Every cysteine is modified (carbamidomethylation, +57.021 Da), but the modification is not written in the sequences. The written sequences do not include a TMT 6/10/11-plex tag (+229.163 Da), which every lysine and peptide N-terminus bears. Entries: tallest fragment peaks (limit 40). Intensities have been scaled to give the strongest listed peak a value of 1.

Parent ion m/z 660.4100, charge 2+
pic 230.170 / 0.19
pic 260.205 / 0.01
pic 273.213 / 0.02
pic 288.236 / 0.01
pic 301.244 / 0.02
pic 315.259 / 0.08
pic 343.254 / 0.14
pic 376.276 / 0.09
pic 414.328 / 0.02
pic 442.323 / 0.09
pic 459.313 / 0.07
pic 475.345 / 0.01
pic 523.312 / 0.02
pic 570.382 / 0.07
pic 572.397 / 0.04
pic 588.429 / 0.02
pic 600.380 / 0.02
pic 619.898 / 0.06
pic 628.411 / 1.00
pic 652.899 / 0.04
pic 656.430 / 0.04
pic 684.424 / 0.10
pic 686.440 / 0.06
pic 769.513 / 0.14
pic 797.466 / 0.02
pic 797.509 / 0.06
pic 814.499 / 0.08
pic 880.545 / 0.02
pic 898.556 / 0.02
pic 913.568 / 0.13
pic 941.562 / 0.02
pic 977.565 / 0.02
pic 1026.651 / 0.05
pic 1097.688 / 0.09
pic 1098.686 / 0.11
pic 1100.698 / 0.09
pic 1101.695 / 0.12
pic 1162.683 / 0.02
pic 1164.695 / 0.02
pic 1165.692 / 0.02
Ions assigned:
- 376.276: y1
- 523.312: y2
- 977.565: y6
- 343.254: b1
- 442.323: b2
- 570.382: b3
- 684.424: b4
- 797.509: b5
- 459.313: y2-CH4SO
- 572.397: y3-CH4SO
- 686.440: y4-CH4SO
- 814.499: y5-CH4SO
- 913.568: y6-CH4SO
- 880.545: b6-CH4SO
- 315.259: a1
- 414.328: a2
- 656.430: a4
- 769.513: a5
- 628.411: precursor-CH4SO²⁺
- 230.170: tag ion
Hits:
  LVQNIM[Oxidation]K, 99%
Molecular formula: C53[13C]8H108N12[15N]2O15S; Monoisotopic mass: 1318.8048 Da; Precursor error: +0.5 ppm; Share of listed intensity explained: 76%; Source protein: Cysteine desulfurase (Nfs1, Q9Z1J3); Protein's organism: Mus musculus; Observed mass: 1318.805 Da; Stretches of unproven order: none

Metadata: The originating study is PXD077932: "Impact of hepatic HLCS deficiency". Sample: Mus musculus. Recorded for this sample: run type: fraction series; material: liver; genotype: Hlcs floxed; time: 24 h fasted; tmt mix: eGFP-injected control and iCre-injected Hlcs liver knockout; fraction: 11. The peptides result from digestion with trypsin. Acquisition: HCD on Orbitrap Fusion Lumos.